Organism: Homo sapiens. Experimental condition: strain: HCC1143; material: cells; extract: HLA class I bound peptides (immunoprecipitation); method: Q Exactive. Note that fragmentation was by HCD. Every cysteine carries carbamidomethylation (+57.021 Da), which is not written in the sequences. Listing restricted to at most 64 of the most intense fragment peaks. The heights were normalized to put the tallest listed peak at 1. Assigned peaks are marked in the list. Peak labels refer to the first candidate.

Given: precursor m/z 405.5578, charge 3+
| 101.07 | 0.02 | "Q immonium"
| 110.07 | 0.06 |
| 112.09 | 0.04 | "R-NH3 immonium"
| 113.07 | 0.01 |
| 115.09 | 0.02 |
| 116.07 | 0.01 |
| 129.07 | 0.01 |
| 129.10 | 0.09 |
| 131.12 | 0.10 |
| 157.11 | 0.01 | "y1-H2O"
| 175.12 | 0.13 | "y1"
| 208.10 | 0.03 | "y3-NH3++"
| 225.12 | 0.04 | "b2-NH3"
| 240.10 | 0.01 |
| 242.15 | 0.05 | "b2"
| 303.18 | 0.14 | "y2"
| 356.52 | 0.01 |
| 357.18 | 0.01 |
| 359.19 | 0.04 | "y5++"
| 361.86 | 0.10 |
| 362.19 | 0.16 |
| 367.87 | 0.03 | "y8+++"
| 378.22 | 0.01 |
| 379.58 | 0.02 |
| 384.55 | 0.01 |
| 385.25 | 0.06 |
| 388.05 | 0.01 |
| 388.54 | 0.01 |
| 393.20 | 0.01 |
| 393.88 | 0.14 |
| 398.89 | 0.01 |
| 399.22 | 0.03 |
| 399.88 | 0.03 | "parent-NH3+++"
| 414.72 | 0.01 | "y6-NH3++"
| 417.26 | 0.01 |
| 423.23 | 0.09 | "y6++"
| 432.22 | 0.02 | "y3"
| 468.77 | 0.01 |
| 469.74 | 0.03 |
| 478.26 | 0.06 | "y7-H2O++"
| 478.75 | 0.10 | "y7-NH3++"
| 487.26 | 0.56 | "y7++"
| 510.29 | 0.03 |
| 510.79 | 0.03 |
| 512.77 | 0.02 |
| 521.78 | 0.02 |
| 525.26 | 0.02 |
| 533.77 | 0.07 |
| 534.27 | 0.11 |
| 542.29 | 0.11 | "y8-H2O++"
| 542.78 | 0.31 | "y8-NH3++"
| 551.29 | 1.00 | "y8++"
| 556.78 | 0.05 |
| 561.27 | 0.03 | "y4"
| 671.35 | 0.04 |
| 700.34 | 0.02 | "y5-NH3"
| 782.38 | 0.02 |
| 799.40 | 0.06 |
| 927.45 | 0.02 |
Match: IQQKREEQR
Reliability: firm, 99%
Modifications: none; Elemental formula: C49H87N19O17; Explained intensity: 66%; Cleavages seen: 8 of 8; Protein match: Etoposide-induced protein 2.4 homolog (EI24, O14681); Observed mass: 1213.652 Da; Residues the ladder does not order: none